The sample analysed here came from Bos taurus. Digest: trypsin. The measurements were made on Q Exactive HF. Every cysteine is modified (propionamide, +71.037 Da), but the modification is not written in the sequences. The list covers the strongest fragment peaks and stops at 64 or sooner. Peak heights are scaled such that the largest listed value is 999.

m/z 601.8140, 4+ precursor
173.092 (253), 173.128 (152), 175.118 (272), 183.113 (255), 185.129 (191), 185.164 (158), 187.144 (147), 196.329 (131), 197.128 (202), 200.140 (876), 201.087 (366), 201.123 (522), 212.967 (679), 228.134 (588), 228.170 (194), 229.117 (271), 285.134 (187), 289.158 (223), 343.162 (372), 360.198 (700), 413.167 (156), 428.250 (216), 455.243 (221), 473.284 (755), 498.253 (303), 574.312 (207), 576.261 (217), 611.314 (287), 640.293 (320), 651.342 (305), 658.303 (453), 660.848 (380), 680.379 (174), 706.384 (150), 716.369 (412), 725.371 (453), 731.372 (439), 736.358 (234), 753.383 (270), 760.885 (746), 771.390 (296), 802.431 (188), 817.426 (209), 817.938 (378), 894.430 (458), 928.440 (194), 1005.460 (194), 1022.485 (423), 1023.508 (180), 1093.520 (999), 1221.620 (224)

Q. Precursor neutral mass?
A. Subtract 1.00728 from the m/z and multiply the result by 4: 2403.227 Da.

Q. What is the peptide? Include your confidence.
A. NLDLDSIIAEVKAQYEEIANR, 99%

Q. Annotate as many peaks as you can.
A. 175.118 y1 | 289.158 y2 | 360.198 y3 | 473.284 y4 | 731.372 y6 | 894.430 y7 | 1022.485 y8 | 1093.520 y9 | 1221.620 y10 | 611.314 y10²⁺ | 660.848 y11²⁺ | 725.371 y12²⁺ | 760.885 y13²⁺ | 817.426 y14²⁺ | 228.134 b2 | 343.162 b3 | 658.303 b6 | 771.390 b7 | 1005.460 y8-NH3 | 716.369 y12-H2O²⁺ | 640.293 b6-H2O | 753.383 b7-H2O | 200.140 a2 | 173.092 int. AE-CO | 173.128 int. SI-CO | 183.113 int. SI-H2O | 185.129 int. IA | 201.087 int. AE | 201.123 int. SI | 228.170 int. VK | 229.117 int. LD | 428.250 int. AEVK

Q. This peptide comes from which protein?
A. Keratin, type II cytoskeletal 5 (KRT5, P13647, Homo sapiens), residues 332 to 352.

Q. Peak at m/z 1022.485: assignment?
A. m/z 1022.485 is labelled y8, which refers to the last 8 residues (QYEEIANR), charge 1+.

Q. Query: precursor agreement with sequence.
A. We calculate m/z 601.8143, so the error is -0.5 ppm.